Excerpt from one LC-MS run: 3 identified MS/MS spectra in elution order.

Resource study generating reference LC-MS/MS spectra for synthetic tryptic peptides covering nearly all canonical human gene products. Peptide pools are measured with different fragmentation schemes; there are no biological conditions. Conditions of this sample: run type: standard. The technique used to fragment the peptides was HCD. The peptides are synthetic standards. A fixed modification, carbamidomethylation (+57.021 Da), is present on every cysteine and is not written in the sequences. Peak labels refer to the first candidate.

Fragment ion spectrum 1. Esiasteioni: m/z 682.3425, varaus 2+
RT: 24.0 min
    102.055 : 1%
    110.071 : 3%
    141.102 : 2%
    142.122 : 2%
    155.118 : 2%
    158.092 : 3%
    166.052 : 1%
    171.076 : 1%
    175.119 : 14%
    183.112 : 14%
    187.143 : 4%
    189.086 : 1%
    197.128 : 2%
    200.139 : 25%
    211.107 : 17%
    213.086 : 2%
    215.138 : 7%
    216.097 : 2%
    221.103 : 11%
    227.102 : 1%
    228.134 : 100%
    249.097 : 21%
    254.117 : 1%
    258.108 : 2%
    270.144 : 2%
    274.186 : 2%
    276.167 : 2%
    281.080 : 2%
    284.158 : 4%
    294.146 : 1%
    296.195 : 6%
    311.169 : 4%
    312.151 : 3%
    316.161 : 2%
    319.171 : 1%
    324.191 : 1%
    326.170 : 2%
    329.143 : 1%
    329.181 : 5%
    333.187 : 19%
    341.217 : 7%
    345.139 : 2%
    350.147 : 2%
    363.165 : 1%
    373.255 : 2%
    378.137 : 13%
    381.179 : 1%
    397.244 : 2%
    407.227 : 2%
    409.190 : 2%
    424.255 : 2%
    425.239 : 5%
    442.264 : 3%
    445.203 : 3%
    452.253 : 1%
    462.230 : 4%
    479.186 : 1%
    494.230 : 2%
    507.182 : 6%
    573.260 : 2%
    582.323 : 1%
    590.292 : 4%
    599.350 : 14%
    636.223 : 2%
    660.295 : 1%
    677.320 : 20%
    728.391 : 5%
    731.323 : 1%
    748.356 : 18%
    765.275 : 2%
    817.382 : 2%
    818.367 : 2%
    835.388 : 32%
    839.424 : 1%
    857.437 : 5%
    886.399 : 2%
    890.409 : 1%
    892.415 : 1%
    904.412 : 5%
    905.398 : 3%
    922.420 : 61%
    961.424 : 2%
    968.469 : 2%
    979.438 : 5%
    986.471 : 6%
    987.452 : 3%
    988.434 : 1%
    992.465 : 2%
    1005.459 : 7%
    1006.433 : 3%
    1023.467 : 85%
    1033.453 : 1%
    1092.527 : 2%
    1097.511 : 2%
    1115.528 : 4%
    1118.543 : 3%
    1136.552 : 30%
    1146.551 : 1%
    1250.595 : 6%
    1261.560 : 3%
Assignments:
| m/z | ion |
|---|---|
| 175.119 | y1 +R |
| 276.167 | y2 +T |
| 333.187 | y3 +G |
| 462.230 | y4 +E |
| 590.292 | y5 +Q |
| 677.320 | y6 +S |
| 748.356 | y7 +A |
| 835.388 | y8 +S |
| 922.420 | y9 +S |
| 1023.467 | y10 +T |
| 1136.552 | y11 +I |
| 1250.595 | y12 +N |
| 228.134 | b2 +IN |
| 341.217 | b3 +I |
| 442.264 | b4 +T |
| 158.092 | y1-NH3 |
| 316.161 | y3-NH3 |
| 445.203 | y4-NH3 |
| 573.260 | y5-NH3 |
| 660.295 | y6-NH3 |
| 731.323 | y7-NH3 |
| 817.382 | y8-H2O |
| 818.367 | y8-NH3 |
| 409.190 | y8-H2O++ |
| 904.412 | y9-H2O |
| 905.398 | y9-NH3 |
| 1005.459 | y10-H2O |
| 1006.433 | y10-NH3 |
| 1118.543 | y11-H2O |
| 211.107 | b2-NH3 |
| 324.191 | b3-NH3 |
| 424.255 | b4-H2O |
| 425.239 | b4-NH3 |
| 200.139 | a2 |
| 171.076 | TS-H2O internal |
| 187.143 | IT-CO internal |
| 189.086 | TS internal |
| 197.128 | IT-H2O internal |
| 215.138 | IT internal |
| 216.097 | SQ internal |
| 258.108 | QE internal |
| 311.169 | NIT-H2O internal |
| 329.181 | NIT internal |
| 345.139 | SQE internal |
| 102.055 | imm(E) |
Matches:
#1 INITSSASQEGTR: 0.99
Precursor mass error: -2.5 ppm; Order not fixed by the main ion series: none

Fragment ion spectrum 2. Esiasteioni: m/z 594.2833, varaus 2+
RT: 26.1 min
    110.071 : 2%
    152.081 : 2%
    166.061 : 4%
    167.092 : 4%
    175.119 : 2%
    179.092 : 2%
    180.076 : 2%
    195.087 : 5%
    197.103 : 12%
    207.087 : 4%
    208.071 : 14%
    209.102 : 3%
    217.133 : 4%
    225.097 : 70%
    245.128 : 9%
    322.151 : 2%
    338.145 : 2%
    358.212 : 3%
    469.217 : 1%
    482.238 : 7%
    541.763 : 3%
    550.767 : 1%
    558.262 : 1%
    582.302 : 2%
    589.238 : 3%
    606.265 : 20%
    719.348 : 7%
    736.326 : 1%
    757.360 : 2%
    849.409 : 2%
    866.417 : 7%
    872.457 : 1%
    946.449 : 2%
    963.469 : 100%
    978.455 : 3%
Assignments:
| m/z | ion |
|---|---|
| 175.119 | y1 +R |
| 606.265 | y5 |
| 719.348 | y6 +L |
| 866.417 | y7 +F |
| 963.469 | y8 +P |
| 482.238 | y8++ |
| 550.767 | y9++ +H |
| 225.097 | b2 +SH |
| 322.151 | b3 +P |
| 469.217 | b4 +F |
| 582.302 | b5 +L |
| 589.238 | y5-NH3 |
| 946.449 | y8-NH3 |
| 541.763 | y9-H2O++ |
| 207.087 | b2-H2O |
| 197.103 | a2 |
| 217.133 | PF-CO internal |
| 245.128 | PF internal |
| 358.212 | PFL internal |
| 110.071 | imm(H) |
Matches:
#1 SHPFLPCSSR: 0.99
Precursor mass error: -2.8 ppm; Order not fixed by the main ion series: P6-S9

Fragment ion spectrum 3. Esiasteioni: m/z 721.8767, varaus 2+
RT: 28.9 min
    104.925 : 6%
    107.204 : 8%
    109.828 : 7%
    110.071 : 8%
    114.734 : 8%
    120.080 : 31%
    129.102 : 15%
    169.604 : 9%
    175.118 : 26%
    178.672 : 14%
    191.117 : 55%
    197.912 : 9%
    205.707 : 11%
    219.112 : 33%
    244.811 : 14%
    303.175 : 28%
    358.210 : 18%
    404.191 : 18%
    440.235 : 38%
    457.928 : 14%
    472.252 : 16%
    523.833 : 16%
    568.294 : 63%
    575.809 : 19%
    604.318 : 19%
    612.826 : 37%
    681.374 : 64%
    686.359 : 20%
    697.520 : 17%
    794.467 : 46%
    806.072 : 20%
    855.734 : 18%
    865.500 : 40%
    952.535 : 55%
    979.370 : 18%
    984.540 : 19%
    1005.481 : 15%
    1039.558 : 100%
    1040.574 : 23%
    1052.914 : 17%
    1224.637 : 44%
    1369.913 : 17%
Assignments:
| m/z | ion |
|---|---|
| 175.118 | y1 +R |
| 303.175 | y2 +Q |
| 440.235 | y3 +H |
| 568.294 | y4 +Q |
| 681.374 | y5 +L |
| 794.467 | y6 +L |
| 865.500 | y7 +A |
| 952.535 | y8 +S |
| 1039.558 | y9 +S |
| 1224.637 | y11 +GQ |
| 612.826 | y11++ |
| 686.359 | y12++ +F |
| 219.112 | b2 +AF |
| 404.191 | b4 +GQ |
| 575.809 | y10-NH3++ |
| 604.318 | y11-NH3++ |
| 191.117 | a2 |
| 110.071 | imm(H) |
| 120.080 | imm(F) |
Matches:
#1 AFGQSSALLQHQR: 0.99
Precursor mass error: -2.6 ppm; Order not fixed by the main ion series: G3-Q4